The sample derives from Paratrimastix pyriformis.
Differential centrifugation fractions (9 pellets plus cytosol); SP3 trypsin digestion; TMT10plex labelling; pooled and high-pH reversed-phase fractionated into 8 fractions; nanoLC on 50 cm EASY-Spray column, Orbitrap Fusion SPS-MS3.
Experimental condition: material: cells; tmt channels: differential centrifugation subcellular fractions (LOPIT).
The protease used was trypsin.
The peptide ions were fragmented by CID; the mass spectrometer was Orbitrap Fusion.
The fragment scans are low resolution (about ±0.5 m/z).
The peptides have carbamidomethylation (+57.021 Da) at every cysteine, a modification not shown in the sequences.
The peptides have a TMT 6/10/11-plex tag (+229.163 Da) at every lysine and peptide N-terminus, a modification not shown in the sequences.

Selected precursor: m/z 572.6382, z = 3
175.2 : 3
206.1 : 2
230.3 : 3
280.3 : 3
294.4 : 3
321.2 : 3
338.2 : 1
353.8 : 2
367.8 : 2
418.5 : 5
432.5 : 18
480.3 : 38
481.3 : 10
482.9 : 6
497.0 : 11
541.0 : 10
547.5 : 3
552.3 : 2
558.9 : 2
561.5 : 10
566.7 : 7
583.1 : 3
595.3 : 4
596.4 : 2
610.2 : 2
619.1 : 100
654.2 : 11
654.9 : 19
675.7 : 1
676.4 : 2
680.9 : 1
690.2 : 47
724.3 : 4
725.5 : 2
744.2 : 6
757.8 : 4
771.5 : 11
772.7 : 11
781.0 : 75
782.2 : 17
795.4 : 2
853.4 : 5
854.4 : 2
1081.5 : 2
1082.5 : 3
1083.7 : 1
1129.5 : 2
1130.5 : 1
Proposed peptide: KFEEEDAAYR (confident, 99%)
Modified residues: only the fixed ones
Elemental formula: C71[13C]8H120N16[15N]2O24
Calculated mass: 1714.8932 Da
Explained intensity: 63%
Backbone bonds with an ion: 9 of 9
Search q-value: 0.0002
Protein: Eukaryotic translation initiation factor 3 subunit B (PAPYR_5684, A0ABQ8UJ95)
Protein positions: 617-626
Species: Paratrimastix pyriformis
Neutral mass: 1714.893 Da
Order taken from the database: none
Ions assigned: 175.2 y1 +R | 338.2 y2 +Y | 480.3 y4 +AA | 595.3 y5 +D | 724.3 y6 +E | 853.4 y7 +E | 1129.5 y9 +FE | 294.4 b1 2+ +K | 367.8 b2 2+ +F | 432.5 b3 2+ +E | 497.0 b4 2+ +E | 561.5 b5 2+ +E | 619.1 b6 2+ +D | 654.2 b7 2+ +A | 690.2 b8 2+ +A | 771.5 b9 2+ +Y | 321.2 y2-NH3 | 482.9 y8-H2O 2+ | 566.7 prec-H2O 3+ | 481.3 y4 isotope | 596.4 y5 isotope | 725.5 y6 isotope | 854.4 y7 isotope | 1130.5 y9 isotope